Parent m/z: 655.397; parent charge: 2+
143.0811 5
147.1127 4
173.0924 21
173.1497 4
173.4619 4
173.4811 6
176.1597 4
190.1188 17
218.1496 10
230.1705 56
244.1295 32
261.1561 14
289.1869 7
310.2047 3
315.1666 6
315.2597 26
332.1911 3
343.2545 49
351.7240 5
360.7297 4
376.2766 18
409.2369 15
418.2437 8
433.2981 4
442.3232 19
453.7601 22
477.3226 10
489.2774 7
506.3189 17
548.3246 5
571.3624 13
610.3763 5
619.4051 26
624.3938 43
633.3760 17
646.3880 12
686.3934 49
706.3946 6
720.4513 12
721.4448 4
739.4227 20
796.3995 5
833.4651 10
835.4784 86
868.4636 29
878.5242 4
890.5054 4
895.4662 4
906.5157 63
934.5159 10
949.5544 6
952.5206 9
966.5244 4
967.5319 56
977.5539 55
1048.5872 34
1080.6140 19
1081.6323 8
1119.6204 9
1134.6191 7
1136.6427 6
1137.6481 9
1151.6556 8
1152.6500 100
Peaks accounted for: 376.2766 [y1]; 477.3226 [y2]; 624.3938 [y3]; 739.4227 [y4]; 868.4636 [y5]; 967.5319 [y6]; 343.2545 [b1]; 442.3232 [b2]; 571.3624 [b3]; 686.3934 [b4]; 833.4651 [b5]; 934.5159 [b6]; 315.2597 [a1]; 906.5157 [a6]; 646.3880 [parent-H2O^2]; 230.1705 [cleaved tag]
Candidates:
#1 (tmt)-IVEDFTK(tmt) (0.90)
Modified residues: a TMT 6/10/11-plex tag on the N-terminus and a TMT 6/10/11-plex tag on K7
Molecular formula: C55[13C]8H102N10[15N]2O17
Calculated monoisotopic mass: 1308.7695 Da
Explained intensity: 42%
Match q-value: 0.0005

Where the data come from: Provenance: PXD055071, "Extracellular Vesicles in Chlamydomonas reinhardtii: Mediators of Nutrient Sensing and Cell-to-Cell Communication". Taxonomy: Chlamydomonas reinhardtii. Recorded for this sample: material: extracellular vesicles from culture medium. The sample was digested using trypsin. Note that the data were acquired on Orbitrap Fusion with HCD fragmentation.